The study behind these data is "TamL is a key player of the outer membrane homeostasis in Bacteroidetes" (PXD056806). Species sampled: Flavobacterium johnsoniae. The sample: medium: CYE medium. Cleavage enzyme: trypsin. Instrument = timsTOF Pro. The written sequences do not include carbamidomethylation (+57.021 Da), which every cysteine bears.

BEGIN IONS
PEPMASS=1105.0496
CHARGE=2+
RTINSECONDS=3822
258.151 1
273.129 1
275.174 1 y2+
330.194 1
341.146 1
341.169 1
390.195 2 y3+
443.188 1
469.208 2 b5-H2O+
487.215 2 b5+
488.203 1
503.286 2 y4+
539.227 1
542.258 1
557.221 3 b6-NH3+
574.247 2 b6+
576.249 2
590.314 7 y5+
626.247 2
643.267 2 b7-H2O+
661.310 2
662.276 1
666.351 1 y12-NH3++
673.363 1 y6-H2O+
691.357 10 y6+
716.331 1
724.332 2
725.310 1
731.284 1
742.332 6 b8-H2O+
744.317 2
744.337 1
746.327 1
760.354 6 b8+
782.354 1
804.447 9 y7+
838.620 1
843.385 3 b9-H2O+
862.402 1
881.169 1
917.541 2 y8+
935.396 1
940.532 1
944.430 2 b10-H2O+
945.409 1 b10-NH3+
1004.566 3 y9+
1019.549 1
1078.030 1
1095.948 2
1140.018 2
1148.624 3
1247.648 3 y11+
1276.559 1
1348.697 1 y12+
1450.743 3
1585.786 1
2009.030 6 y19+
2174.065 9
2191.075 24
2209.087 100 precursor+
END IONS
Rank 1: EAANTSSVTTNESLLTSLDQK (99%)
PTMs: none
Precursor mass error: +4.0 ppm
Intensity explained: 69%
Source protein: GldM (gldM, Q5EGM3)
Measured neutral mass: 2208.085 Da
Stretches of unproven order: E1-A2, A3-T5, S7-V8, N11-E12, Q20-K21